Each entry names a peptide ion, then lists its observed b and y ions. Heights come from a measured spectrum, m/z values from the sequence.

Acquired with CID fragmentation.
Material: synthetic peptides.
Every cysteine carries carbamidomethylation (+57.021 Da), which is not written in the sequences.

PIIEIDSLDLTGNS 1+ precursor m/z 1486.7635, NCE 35
1389.711=4 = y13
1381.721=632 = b13
1276.627=47 = y12
1267.678=206 = b12
1210.656=698 = b11
1163.543=39 = y11
1109.609=634 = b10
1034.500=60 = y10
996.525=1000 = b9
921.416=55 = y9
881.498=287 = b8
806.389=47 = y8
768.414=269 = b7
719.357=11 = y7
681.382=417 = b6
606.273=12 = y6
566.355=161 = b5
491.246=9 = y5
453.271=117 = b4

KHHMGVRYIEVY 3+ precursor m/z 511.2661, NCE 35
1266.630=1 = y10
1251.641=1 = b10
1129.571=1 = y9
1122.599=1 = b9
998.531=2 = y8
941.509=1 = y7
846.452=1 = b7
842.441=8 = y6
702.348=70 = y11²⁺
690.350=2 = b6
686.340=4 = y5
675.859=1000 = b11²⁺
633.819=11 = y10²⁺
626.324=210 = b10²⁺
591.282=3 = b5
565.289=5 = y9²⁺
561.803=26 = b9²⁺
534.261=2 = b4
523.276=1 = y4
505.261=5 = b8²⁺
499.769=20 = y8²⁺
471.258=4 = y7²⁺
423.729=5 = b7²⁺
421.724=6 = y6²⁺
410.192=6 = y3
403.220=5 = b3
345.679=4 = b6²⁺
296.145=3 = b5²⁺
281.150=39 = y2
267.634=3 = b4²⁺
266.161=5 = b2
202.114=1 = b3²⁺
182.081=138 = y1

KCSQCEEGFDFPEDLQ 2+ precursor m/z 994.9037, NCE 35
1860.705=1 = y15
1842.731=37 = b15
1729.647=63 = b14
1700.674=13 = y14
1614.620=67 = b13
1613.642=7 = y13
1485.584=50 = y12
1485.577=50 = b12
1388.525=1000 = b11
1325.553=29 = y11
1241.456=371 = b10
1196.511=62 = y10
1126.429=298 = b9
1067.468=127 = y9
1010.447=21 = y8
979.361=77 = b8
922.339=1000 = b7
921.869=1000 = b15²⁺
865.327=197 = b14²⁺
863.378=112 = y7
807.814=42 = b13²⁺
793.297=106 = b6
748.351=356 = y6
743.292=19 = b12²⁺
694.766=12 = b11²⁺
664.254=33 = b5
621.232=4 = b10²⁺
601.283=791 = y5
504.230=26 = y4
504.223=26 = b4
490.184=8 = b8²⁺
376.165=10 = b3
375.187=19 = y3
289.133=3 = b2

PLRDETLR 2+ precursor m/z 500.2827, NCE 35
902.505=3 = y7
825.446=640 = b7
789.421=26 = y6
712.362=171 = b6
633.320=422 = y5
611.315=395 = b5
518.293=745 = y4
482.272=1000 = b4
451.756=107 = y7²⁺
413.227=32 = b7²⁺
395.214=208 = y6²⁺
389.251=515 = y3
367.245=166 = b3
356.685=52 = b6²⁺
317.164=3 = y5²⁺
306.161=15 = b5²⁺
288.203=61 = y2
241.640=9 = b4²⁺
211.144=57 = b2
175.119=406 = y1

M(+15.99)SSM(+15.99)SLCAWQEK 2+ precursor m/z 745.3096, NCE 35
1343.506=123 = b11
1342.577=38 = y11
1255.545=234 = y10
1214.464=135 = b10
1168.513=256 = y9
1086.405=232 = b9
1021.477=440 = y8
934.445=245 = y7
900.326=115 = b8
829.289=72 = b7
821.361=1000 = y6
671.792=36 = y11²⁺
669.258=152 = b6
661.330=418 = y5
628.276=130 = y10²⁺
590.293=409 = y4
584.760=22 = y9²⁺
556.174=55 = b5
511.242=52 = y8²⁺
469.142=137 = b4
411.184=27 = y6²⁺
404.214=217 = y3
322.107=26 = b3
276.155=110 = y2
235.075=54 = b2

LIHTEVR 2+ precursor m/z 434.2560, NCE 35
754.421=6 = y6
693.393=12 = b6
641.337=249 = y5
594.325=81 = b5
504.278=193 = y4
465.282=14 = b4
403.230=76 = y3
377.714=83 = y6²⁺
364.234=125 = b3
347.200=5 = b6²⁺
321.172=1000 = y5²⁺
297.666=3 = b5²⁺
274.187=173 = y2
252.642=1 = y4²⁺
233.145=1 = b4²⁺
227.175=36 = b2
175.119=18 = y1

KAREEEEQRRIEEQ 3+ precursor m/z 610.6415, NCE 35
1216.592=3 = y9
1156.571=1 = b9
1087.549=2 = y8
1000.469=9 = b8
958.506=2 = y7
872.411=440 = b7
851.411=121 = y13²⁺
842.424=195 = b13²⁺
830.448=32 = y6
815.893=42 = y12²⁺
777.903=92 = b12²⁺
743.368=243 = b6
737.842=111 = y11²⁺
674.347=89 = y5
673.321=94 = y10²⁺
656.839=47 = b10²⁺
614.326=35 = b5
608.799=4 = y9²⁺
578.789=88 = b9²⁺
544.278=325 = y8²⁺
500.738=12 = b8²⁺
485.283=63 = b4
479.757=1000 = y7²⁺
436.709=14 = b7²⁺
415.728=105 = y6²⁺
405.162=4 = y3
372.188=16 = b6²⁺
356.240=40 = b3
307.666=3 = b5²⁺
276.119=7 = y2
243.145=8 = b4²⁺
200.139=5 = b2

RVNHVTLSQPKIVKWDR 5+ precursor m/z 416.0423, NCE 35
1041.620=7 = y8
1035.569=2 = b9
960.544=1 = y16²⁺
944.568=1 = y7
907.511=1 = b8
820.479=2 = b7
816.473=10 = y6
785.459=1 = y13²⁺
736.938=33 = b13²⁺
735.925=37 = y12²⁺
707.395=9 = b6
703.389=25 = y5
687.404=12 = b12²⁺
685.401=90 = y11²⁺
630.862=22 = b11²⁺
628.859=288 = y10²⁺
607.676=16 = y15³⁺
606.347=19 = b5
604.320=33 = y4
596.353=13 = b15³⁺
585.343=21 = y9²⁺
569.662=13 = y14³⁺
566.815=99 = b10²⁺
534.326=53 = b14³⁺
523.975=60 = y13³⁺
521.314=345 = y8²⁺
518.288=68 = b9²⁺
507.279=402 = b4
490.952=1000 = y12³⁺
476.225=266 = y3
472.787=46 = y7²⁺
458.605=74 = b12³⁺
457.270=214 = y11³⁺
454.259=86 = b8²⁺
419.575=27 = y10³⁺
410.743=5 = b7²⁺
370.220=115 = b3
354.201=86 = b6²⁺
352.198=16 = y5²⁺
347.878=62 = y8³⁺
345.861=28 = b9³⁺
315.527=15 = y7³⁺
303.677=158 = b5²⁺
303.175=22 = b8³⁺
302.664=25 = y4²⁺
290.146=69 = y2
274.164=14 = b7³⁺
272.829=21 = y6³⁺
256.177=15 = b2
254.143=159 = b4²⁺
238.616=36 = y3²⁺
236.470=5 = b6³⁺
235.134=8 = y5³⁺
202.787=4 = b5³⁺
202.112=8 = y4³⁺
175.119=114 = y1
169.764=26 = b4³⁺

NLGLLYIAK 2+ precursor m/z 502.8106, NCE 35
890.571=9 = y8
858.508=27 = b8
787.471=38 = b7
777.487=1000 = y7
720.465=89 = y6
674.387=20 = b6
607.381=303 = y5
511.324=29 = b5
494.297=455 = y4
445.789=60 = y8²⁺
398.240=167 = b4
389.247=27 = y7²⁺
360.736=2 = y6²⁺
331.234=31 = y3
285.156=108 = b3
228.134=244 = b2
218.150=21 = y2
147.113=8 = y1